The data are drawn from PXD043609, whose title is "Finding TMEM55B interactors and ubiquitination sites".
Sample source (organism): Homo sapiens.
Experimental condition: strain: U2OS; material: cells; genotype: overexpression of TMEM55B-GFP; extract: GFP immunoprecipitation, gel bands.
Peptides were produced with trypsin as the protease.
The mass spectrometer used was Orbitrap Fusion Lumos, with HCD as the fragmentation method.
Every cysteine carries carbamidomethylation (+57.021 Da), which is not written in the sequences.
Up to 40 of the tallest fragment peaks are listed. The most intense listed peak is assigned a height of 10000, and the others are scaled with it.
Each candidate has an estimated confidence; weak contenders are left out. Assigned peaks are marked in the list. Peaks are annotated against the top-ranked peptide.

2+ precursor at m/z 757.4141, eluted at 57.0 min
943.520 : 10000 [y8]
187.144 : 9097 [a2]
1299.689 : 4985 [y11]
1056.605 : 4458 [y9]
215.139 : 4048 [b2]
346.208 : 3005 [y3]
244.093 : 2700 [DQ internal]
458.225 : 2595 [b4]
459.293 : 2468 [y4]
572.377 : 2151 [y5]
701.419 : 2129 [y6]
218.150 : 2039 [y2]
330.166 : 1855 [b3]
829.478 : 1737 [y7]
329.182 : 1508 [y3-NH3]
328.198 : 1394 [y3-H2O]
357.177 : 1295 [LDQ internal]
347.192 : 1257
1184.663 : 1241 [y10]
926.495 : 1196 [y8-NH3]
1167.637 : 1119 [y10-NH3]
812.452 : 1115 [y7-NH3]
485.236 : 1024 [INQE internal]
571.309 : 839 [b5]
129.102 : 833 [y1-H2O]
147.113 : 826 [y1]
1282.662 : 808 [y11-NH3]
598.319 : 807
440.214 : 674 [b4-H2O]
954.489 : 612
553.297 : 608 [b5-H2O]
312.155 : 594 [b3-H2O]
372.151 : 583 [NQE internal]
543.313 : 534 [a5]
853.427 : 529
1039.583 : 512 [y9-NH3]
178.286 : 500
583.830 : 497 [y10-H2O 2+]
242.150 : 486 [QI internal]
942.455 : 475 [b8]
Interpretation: TLDQINQELIQAK
Certainty: 99%
Modifications: none
Chemical formula: C65H112N18O23
Precursor mass error: -0.7 ppm
Intensity explained: 95%
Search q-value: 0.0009
Species: Homo sapiens
Neutral mass: 1512.814 Da